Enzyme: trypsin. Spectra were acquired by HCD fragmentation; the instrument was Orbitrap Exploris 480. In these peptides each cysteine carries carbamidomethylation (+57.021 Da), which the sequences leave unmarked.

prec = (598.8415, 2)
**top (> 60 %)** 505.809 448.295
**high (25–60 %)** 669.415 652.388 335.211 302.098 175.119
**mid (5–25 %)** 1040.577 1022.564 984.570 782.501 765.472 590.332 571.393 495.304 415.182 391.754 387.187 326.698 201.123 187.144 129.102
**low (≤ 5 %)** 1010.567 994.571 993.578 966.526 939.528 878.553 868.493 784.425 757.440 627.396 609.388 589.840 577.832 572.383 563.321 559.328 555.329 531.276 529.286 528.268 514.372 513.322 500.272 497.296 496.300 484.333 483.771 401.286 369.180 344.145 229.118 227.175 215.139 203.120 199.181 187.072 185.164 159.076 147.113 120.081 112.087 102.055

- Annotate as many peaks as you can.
  175.119 y(1) +R
669.415 y(5)
335.211 y(5)^2+
782.501 y(6) +L
391.754 y(6)^2+
448.295 y(7)^2+ +I
505.809 y(8)^2+ +D
563.321 y(9)^2+ +D
187.072 b(2) +AD
302.098 b(3) +D
415.182 b(4) +I
528.268 b(5) +L
1022.564 b(9)
652.388 y(5)-NH3
326.698 y(5)-NH3^2+
765.472 y(6)-NH3
878.553 y(7)-NH3
993.578 y(8)-NH3
497.296 y(8)-NH3^2+
159.076 a(2)
387.187 a(4)
500.272 a(5)
994.571 a(9)
589.840 p-H2O^2+
590.332 p-NH3^2+
199.181 internal-IL-CO
201.123 internal-DI-CO
227.175 internal-IL
229.118 internal-DI
344.145 internal-DDI
495.304 internal-PQLR
112.087 R-NH3 immonium

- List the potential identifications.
  ADDILPQLRR
How sure: 99%
Competing matches: -

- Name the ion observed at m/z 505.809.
  m/z 505.809: y(8)^2+, the last 8 residues (DILPQLRR), charge 2+.

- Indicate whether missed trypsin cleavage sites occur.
  1, located after R9.

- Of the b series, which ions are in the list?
  b2, b3, b4, b5 and b9.

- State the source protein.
  TPR domain protein (BT_2844, Q8A3W0, Bacteroides thetaiotaomicron), residues 307 to 316 (not unique: other genes encoding it, 4).